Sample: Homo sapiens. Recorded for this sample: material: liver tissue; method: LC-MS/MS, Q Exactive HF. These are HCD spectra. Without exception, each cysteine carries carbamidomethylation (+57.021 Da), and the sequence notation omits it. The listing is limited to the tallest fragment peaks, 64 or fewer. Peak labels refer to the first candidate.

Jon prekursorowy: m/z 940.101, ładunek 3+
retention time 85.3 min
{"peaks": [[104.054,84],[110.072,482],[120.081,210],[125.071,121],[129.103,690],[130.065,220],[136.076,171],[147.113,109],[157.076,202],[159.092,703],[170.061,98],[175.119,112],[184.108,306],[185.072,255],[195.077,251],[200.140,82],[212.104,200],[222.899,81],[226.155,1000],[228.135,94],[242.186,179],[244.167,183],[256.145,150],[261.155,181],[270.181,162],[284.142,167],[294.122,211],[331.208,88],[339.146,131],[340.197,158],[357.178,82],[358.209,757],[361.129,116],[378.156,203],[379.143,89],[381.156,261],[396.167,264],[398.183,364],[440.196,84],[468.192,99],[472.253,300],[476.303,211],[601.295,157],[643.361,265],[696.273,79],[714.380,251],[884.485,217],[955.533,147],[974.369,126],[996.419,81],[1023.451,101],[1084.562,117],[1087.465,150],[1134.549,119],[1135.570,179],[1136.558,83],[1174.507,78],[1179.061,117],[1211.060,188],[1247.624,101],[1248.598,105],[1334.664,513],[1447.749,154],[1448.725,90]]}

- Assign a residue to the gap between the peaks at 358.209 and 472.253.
  The gap is 114.044, which matches asparagine (N), residue mass 114.043.

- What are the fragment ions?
  imm(M) = 104.054, imm(H) = 110.072, imm(Y) = 136.076, imm(W) = 159.092, a2 = 184.108, b2-NH3 = 195.077, internal-NL-CO = 200.140, b2 = 212.104, internal-PK = 226.155, internal-NL = 228.135, internal-PW-CO = 256.145, y2 = 261.155, internal-PW = 284.142, y3-H2O = 340.197, internal-ENL = 357.178, y3 = 358.209, b3-NH3 = 381.156, b3 = 398.183, b4-NH3 = 468.192, y4 = 472.253, y5 = 601.295, y6 = 714.380, y8 = 884.485, b8 = 974.369, b17++ = 996.419, y10 = 1084.562, y21-CH4SO++ = 1179.061, y21++ = 1211.060, y11 = 1247.624, y12 = 1334.664, y13 = 1447.749

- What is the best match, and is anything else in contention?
  NPWSMDENLM[Oxidation]HISYEAGILENPKN (prob. 0.90); NPWSM[Oxidation]DENLMHISYEAGILENPKN (prob. 0.10)